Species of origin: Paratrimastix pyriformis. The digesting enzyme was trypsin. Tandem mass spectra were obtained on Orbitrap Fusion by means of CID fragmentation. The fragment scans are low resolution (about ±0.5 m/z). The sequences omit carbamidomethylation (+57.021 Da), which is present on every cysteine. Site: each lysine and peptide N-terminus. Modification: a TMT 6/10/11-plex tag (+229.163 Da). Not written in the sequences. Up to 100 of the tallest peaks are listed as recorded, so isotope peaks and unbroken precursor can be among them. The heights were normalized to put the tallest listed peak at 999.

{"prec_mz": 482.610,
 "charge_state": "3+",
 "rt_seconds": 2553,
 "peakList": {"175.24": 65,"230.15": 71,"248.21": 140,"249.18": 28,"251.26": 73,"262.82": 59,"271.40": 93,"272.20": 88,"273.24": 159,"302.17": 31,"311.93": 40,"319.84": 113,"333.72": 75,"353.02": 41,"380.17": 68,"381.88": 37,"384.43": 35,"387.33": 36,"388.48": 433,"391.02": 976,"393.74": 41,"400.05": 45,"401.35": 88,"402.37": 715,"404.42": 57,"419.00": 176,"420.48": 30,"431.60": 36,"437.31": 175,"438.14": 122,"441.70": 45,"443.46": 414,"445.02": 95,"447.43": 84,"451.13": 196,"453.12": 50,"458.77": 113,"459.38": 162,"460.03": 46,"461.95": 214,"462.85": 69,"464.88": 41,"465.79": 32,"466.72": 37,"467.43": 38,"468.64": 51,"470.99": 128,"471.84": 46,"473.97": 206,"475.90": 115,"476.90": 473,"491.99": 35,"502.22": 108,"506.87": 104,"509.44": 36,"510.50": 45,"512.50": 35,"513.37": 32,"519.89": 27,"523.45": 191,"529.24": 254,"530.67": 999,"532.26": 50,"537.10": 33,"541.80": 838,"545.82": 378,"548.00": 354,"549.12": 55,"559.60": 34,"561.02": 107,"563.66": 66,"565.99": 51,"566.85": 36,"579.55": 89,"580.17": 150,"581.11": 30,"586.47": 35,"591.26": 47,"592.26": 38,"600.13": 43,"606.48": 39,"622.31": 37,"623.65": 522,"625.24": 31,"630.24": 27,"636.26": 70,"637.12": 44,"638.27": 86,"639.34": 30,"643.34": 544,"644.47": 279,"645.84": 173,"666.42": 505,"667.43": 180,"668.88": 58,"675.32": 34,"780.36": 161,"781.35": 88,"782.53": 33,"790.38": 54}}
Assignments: 643.34 y5, 780.36 y6 +H, 391.02 y6(2+), 459.38 y7(2+) +H, 529.24 b3 +GNQ, 666.42 b4 +H, 402.37 b5(2+) +H, 458.77 b6(2+) +L, 401.35 y3 or b2, 523.45 y8(2+) or b7(2+), 580.17 y9(2+) or b8(2+), 476.90 precursor-H2O(3+), 644.47 y5 M+1, 667.43 b4 M+1, 781.35 y6 M+1
What it could be: {"GNQHHLELIR": "almost certain, 99%"}
PTMs: only the fixed ones
Theoretical neutral mass: 1444.8102 Da
Cleavages seen: 4 of 9
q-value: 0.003
From protein: 14-3-3 protein epsilon (PAPYR_2795, A0ABQ8UP39)
Measured neutral mass: 1444.808 Da
Order not shown by the fragments: G1-Q3, E7-R10